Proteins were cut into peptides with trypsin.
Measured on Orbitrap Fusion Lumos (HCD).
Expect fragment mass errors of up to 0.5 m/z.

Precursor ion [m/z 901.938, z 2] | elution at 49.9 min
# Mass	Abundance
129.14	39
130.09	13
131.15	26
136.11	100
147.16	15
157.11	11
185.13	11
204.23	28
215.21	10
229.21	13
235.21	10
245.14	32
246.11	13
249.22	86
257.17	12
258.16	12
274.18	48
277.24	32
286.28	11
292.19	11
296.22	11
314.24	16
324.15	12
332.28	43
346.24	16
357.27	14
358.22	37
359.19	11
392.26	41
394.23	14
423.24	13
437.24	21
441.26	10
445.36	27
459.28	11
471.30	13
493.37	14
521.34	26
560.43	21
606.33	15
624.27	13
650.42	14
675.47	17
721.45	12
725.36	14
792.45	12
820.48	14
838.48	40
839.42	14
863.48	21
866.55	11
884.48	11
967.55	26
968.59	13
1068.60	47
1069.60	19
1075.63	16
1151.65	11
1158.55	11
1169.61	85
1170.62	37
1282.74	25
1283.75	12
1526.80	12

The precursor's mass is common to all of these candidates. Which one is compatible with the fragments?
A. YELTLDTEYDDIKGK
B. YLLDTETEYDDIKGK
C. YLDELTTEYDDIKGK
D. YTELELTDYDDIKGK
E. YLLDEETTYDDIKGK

Selected: C, YLDELTTEYDDIKGK. Matches (b and y ions) = 10 for A, 13 for B, 16 for C, 9 for D and 11 for E.

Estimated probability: 99%
Ions assigned:
147.16  y1
204.23  y2
332.28  y3
445.36  y4
560.43  y5
675.47  y6
838.48  y7
967.55  y8
1068.60  y9
1169.61  y10
1282.74  y11
1526.80  y13
277.24  b2
392.26  b3
521.34  b4
129.14  y1-H2O
314.24  y3-H2O
1151.65  y10-H2O
249.22  a2
493.37  a4
606.33  a5
820.48  y7-H2O or y14++
839.42  y7 iso1
968.59  y8 iso1
1069.60  y9 iso1
1170.62  y10 iso1
1283.75  y11 iso1